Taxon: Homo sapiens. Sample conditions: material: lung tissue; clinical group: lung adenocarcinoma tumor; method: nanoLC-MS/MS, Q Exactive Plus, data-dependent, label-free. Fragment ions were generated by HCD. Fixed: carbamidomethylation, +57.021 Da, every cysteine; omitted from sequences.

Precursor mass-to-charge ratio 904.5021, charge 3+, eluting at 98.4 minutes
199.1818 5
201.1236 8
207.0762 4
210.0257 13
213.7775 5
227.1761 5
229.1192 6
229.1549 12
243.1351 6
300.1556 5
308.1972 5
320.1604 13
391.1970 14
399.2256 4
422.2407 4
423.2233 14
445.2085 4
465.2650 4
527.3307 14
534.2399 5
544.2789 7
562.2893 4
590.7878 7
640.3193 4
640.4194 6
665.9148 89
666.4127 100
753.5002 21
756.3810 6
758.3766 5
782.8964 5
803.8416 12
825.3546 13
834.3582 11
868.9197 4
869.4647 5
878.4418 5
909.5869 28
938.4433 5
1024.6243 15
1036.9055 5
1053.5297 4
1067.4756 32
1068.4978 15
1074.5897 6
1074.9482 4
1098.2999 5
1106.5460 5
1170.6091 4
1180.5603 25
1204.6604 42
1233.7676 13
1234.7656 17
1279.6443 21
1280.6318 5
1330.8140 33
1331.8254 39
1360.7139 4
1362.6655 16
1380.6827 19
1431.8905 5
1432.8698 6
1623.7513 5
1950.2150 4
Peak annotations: 527.3307: y5+, 640.4194: y6+ +L, 753.5002: y7+ +I, 909.5869: y9+ +GV, 1024.6243: y10+ +N[Deamidated], 1234.7656: y12+ +PL, 1331.8254: y13+ +P, 666.4127: y13++, 1432.8698: y14+ +T, 825.3546: b7+, 938.4433: b8+ +L, 1067.4756: b9+ +E, 534.2399: b9++, 1180.5603: b10+ +L, 590.7878: b10++, 1279.6443: b11+ +V, 640.3193: b11++, 1380.6827: b12+ +T, 1362.6655: b12-H2O+, 199.1818: internal IL-CO, 201.1236: internal VT, 227.1761: internal IL, 229.1192: internal LN[Deamidated], 243.1351: internal LE, 308.1972: internal PPL, 399.2256: internal GVLE, 423.2233: internal PPLN[Deamidated]
Interpretation: WTHEDGVLELVTPPLN[Deamidated]GVILPGVVR (70%); or WTHEDGVLELVTPPLNGVILPGVVR with an M+1 precursor (20%)
Species: Homo sapiens
Measured neutral mass: 2710.484 Da